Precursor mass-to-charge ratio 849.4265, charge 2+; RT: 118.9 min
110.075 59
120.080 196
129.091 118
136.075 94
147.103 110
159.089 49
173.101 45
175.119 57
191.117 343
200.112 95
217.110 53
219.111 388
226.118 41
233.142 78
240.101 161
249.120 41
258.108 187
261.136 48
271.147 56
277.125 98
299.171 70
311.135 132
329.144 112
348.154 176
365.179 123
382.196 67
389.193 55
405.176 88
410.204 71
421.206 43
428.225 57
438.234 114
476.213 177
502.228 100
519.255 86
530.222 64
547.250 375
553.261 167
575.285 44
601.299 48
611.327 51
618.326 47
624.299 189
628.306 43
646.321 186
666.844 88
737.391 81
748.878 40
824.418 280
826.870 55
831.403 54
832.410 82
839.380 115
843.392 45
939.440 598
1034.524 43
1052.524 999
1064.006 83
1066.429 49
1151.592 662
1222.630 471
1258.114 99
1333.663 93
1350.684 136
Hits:
1) AFEQAVIDSLADQYK: confident, 99%
Chemical formula: C76H116N18O26 | Monoisotopic mass: 1696.8308 Da | Error: +4.5 ppm | Bonds covered: 10 of 14 | Source protein: glutathione transferase (HPBE_LOCUS24665, A0A183GPP6) | Neutral mass: 1696.838 Da | Specificity: one end was not made by the enzyme
Matched peaks:
- Imm-F, 120.080
- Imm-Y, 136.075
- a_2, 191.117
- b_2, 219.111
- int(EQ), 258.108
- int(QAV), 299.171
- int(EQA-18), 311.135
- int(EQA), 329.144
- b_3, 348.154
- int(FEQ), 405.176
- y_3-17, 421.206
- y_3, 438.234
- b_4, 476.213
- a_5, 519.255
- b_5-17, 530.222
- b_5, 547.250
- y_4, 553.261
- a_6, 618.326
- y_5, 624.299
- b_6-18, 628.306
- b_6, 646.321
- y_12-18^2+, 666.844
- y_7, 824.418
- y_8, 939.440
- y_9, 1052.524
- y_10, 1151.592
- y_11, 1222.630
- y_12-17, 1333.663
- y_12, 1350.684

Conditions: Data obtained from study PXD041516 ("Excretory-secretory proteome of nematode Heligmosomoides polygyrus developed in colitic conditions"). Species: Heligmosomoides polygyrus bakeri. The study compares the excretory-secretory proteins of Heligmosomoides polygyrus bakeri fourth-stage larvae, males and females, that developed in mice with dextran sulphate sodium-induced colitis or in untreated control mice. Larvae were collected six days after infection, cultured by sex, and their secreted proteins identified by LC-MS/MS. Sample conditions: material: excretory-secretory products; time: L4 stage (6 days post infection). Digestion was done with trypsin. Acquisition instrument: LTQ Orbitrap Elite.